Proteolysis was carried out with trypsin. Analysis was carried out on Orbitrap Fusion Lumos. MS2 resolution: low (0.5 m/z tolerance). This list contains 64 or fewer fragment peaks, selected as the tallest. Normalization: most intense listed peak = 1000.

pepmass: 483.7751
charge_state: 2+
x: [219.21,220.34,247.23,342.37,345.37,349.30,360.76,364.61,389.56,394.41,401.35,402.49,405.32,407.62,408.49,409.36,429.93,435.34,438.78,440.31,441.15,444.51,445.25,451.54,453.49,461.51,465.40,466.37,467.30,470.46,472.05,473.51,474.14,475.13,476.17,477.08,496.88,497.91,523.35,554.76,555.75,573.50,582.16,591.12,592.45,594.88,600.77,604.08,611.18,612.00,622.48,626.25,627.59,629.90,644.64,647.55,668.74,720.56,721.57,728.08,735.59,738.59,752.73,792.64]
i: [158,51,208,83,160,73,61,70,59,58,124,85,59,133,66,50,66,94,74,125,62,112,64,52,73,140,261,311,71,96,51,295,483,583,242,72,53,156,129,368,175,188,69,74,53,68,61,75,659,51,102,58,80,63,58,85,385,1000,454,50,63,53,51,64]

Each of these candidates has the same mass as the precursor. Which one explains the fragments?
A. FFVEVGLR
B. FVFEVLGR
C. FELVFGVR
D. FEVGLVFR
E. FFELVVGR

B, which is FVFEVLGR. b and y ions that find a matching peak: 7 for A, 11 for B, 2 for C, 3 for D and 3 for E.

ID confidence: firm, 99%
Labelled peaks:
720.56  y_6
475.13  precursor-H2O^2
721.57  y_6 M+1
247.23  b_2
573.50  y_5
345.37  y_3
219.21  a_2
523.35  b_4
444.51  y_4
622.48  b_5
792.64  b_7
735.59  b_6
394.41  b_3